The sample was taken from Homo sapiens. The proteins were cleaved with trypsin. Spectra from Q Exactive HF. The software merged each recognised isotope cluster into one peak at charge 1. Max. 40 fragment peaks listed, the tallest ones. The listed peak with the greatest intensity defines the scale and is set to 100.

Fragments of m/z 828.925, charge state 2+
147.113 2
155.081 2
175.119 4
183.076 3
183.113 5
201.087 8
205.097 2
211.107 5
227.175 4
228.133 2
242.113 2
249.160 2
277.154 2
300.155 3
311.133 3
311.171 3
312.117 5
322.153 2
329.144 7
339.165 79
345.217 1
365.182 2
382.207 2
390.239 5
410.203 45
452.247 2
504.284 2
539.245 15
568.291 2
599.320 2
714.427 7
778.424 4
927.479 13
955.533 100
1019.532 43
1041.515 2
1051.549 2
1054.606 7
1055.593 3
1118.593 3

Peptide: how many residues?
Length: 15 residues.

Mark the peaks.
175.119 y1 | 322.153 y2 | 568.291 y4 | 778.424 y6 | 1019.532 y9 | 1118.593 y10 | 211.107 b2 | 339.165 b3 | 410.203 b4 | 539.245 b5 | 714.427 y6-CH4SO | 955.533 y9-CH4SO | 1054.606 y10-CH4SO | 183.113 a2 | 311.171 a3 | 382.207 a4 | 155.081 int PG | 183.076 int AE-H2O | 201.087 int AE | 228.133 int VQ | 242.113 int PGS | 300.155 int AEV | 311.133 int QAE-H2O | 329.144 int QAE | 452.247 int PGSPI | 599.320 int PGSPIF

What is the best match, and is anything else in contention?
#1 (pyro)-QVQAEVPGSPIFVM(ox)R [near certain, 99%]

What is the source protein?
Acetyl-CoA carboxylase 1 (ACACA, Q13085), residues 336 to 350.